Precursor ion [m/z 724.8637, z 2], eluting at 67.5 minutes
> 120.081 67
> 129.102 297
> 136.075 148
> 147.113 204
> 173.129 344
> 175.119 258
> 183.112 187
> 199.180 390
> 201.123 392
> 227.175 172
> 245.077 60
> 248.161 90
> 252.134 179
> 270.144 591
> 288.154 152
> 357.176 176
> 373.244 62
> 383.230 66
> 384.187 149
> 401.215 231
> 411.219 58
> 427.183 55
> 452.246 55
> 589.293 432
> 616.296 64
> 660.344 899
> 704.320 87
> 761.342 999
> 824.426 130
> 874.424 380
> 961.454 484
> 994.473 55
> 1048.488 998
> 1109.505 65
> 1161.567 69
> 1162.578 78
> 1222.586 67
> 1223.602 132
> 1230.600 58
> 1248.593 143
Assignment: LSSLSSLGDSTPER (confidence 99%)
PTMs: none
Chemical formula: C59H101N17O25
Matched intensity: 65%
Backbone bonds with an ion: 10 of 13
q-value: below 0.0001
From protein: Rho guanine nucleotide exchange factor 11 (Arhgef11, Q68FM7)
Protein's organism: Mus musculus
Measured neutral mass: 1447.713 Da
Residues the ladder does not order: L1-S2, S10-T11, P12-E13
Matched peaks:
> 120.081 67 <n/a>
> 129.102 297 <n/a>
> 136.075 148 <n/a>
> 147.113 204 <n/a>
> 173.129 344 <a2>
> 175.119 258 <y1>
> 183.112 187 <b2-H2O>
> 199.180 390 <n/a>
> 201.123 392 <b2>
> 227.175 172 <n/a>
> 245.077 60 <n/a>
> 248.161 90 <n/a>
> 252.134 179 <n/a>
> 270.144 591 <b3-H2O>
> 288.154 152 <b3>
> 357.176 176 <n/a>
> 373.244 62 <n/a>
> 383.230 66 <b4-H2O>
> 384.187 149 <y3-NH3>
> 401.215 231 <y3>
> 411.219 58 <n/a>
> 427.183 55 <n/a>
> 452.246 55 <n/a>
> 589.293 432 <y5>
> 616.296 64 <y12-NH3(2+)>
> 660.344 899 <n/a>
> 704.320 87 <y6>
> 761.342 999 <y7>
> 824.426 130 <n/a>
> 874.424 380 <y8>
> 961.454 484 <y9>
> 994.473 55 <n/a>
> 1048.488 998 <y10>
> 1109.505 65 <n/a>
> 1161.567 69 <y11>
> 1162.578 78 <y11+i>
> 1222.586 67 <n/a>
> 1223.602 132 <n/a>
> 1230.600 58 <y12-H2O>
> 1248.593 143 <y12>

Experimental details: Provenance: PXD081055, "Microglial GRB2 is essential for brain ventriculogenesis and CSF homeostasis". The sample is from Mus musculus. Recorded for this sample: material: whole brain; genotype: microglia-specific Grb2 knockout (Cx3cr1-Cre Grb2 fl/fl); health: hydrocephalus. Protease used: trypsin. Acquisition details: instrument Q Exactive Plus, fragmentation HCD.